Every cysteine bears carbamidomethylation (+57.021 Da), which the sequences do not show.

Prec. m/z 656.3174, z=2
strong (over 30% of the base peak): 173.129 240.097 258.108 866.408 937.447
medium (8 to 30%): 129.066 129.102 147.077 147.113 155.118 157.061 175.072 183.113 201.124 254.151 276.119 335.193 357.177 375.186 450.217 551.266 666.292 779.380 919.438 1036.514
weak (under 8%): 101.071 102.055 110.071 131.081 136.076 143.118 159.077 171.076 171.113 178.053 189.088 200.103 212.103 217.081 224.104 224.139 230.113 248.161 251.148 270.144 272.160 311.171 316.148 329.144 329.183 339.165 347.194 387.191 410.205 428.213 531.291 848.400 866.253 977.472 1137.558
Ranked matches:
  SSTVASLDTDSTK	99%
Formula: C52H90N14O25
Calculated mass: 1310.6202 Da
Precursor error: +0.1 ppm
Intensity explained: 81%
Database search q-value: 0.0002
Protein match: Integrin beta-1-binding protein 1 (ITGB1BP1, O14713)
Order not shown by the fragments: none
What each peak is:
- 147.113: y1
- 248.161: y2
- 335.193: y3
- 450.217: y4
- 551.266: y5
- 666.292: y6
- 779.380: y7
- 866.408: y8
- 937.447: y9
- 1036.514: y10
- 1137.558: y11
- 175.072: b2
- 276.119: b3
- 375.186: b4
- 129.102: y1-H2O
- 848.400: y8-H2O
- 919.438: y9-H2O
- 157.061: b2-H2O
- 258.108: b3-H2O
- 357.177: b4-H2O
- 428.213: b5-H2O
- 147.077: a2
- 347.194: a4
- 131.081: internal AS-CO
- 143.118: internal VA-CO
- 159.077: internal AS
- 171.076: internal ST-H2O
- 171.113: internal VA
- 173.129: internal TV-CO
- 183.113: internal TV-H2O
- 189.088: internal ST
- 201.124: internal TV
- 217.081: internal DT
- 254.151: internal TVA-H2O
- 272.160: internal TVA
- 316.148: internal SLD

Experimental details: The sample originates from Homo sapiens. The sample: strain: HEK293T; material: cell lysate; genotype: transient expression of GFP-TLNRD1; treatment: GFP-TLNRD1 bait; medium: DMEM with 10% fetal bovine serum; extract: GFP-Trap pulldown. Digestion: trypsin. Mass spectrometer: Orbitrap Fusion Lumos. Fragmentation method: HCD.